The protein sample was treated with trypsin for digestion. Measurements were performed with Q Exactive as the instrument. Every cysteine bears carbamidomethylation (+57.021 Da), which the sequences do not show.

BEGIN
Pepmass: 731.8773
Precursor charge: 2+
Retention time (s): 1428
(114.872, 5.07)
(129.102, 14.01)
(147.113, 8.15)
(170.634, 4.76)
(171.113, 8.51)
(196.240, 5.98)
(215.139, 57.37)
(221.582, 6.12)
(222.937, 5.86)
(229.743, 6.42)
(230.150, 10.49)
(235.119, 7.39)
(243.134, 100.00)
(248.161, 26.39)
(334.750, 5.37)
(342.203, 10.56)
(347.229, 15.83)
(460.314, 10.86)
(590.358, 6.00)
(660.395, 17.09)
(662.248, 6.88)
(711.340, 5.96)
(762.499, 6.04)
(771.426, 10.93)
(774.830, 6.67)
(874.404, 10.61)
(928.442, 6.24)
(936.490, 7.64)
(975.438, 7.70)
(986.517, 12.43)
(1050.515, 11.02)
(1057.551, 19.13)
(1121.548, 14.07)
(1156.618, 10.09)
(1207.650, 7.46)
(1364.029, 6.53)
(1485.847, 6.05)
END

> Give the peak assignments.
129.102: y1-H2O
147.113: y1
171.113: int VA
215.139: a2
230.150: y2-H2O
243.134: b2
248.161: y2
342.203: b3
347.229: y3
460.314: y4
660.395: y6
771.426: y7-NH3
874.404: b8
986.517: y9-CH4SO
1050.515: y9
1057.551: y10-CH4SO
1121.548: y10
1156.618: y11-CH4SO

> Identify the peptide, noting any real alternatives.
#1 LEVADM(+15.99)QAELVTK | 0.99

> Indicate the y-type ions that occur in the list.
y1, y2, y3, y4, y6, y9 and y10.

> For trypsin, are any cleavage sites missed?
None were missed.

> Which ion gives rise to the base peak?
The ion at m/z 243.134 is b2, corresponding to the first 2 residues (LE), charge 1+.

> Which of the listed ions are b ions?
b2, b3 and b8.